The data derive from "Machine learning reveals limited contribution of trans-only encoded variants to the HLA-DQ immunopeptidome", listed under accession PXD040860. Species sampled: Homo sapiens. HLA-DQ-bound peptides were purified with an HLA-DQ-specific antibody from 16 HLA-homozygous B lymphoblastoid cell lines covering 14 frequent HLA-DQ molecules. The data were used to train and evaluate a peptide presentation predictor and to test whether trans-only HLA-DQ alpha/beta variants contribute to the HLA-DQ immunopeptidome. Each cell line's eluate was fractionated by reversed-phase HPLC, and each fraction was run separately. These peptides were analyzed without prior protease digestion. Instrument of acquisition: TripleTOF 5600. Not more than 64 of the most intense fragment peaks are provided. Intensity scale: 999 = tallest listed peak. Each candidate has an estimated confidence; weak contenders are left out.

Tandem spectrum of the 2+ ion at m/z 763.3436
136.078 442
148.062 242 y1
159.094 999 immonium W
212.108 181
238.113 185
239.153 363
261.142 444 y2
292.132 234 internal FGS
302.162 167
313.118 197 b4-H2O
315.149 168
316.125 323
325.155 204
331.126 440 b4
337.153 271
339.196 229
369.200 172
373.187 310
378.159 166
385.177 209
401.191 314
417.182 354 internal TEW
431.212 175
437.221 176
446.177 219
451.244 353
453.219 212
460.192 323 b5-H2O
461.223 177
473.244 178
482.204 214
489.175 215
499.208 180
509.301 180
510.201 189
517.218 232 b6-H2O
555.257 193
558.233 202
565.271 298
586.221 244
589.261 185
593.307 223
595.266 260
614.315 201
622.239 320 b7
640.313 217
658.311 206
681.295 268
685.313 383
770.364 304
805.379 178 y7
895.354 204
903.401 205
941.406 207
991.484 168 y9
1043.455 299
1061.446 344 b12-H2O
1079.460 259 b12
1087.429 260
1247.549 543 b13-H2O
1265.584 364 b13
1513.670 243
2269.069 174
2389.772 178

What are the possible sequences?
{"SAGDFGSVGATEWLE": "confident"}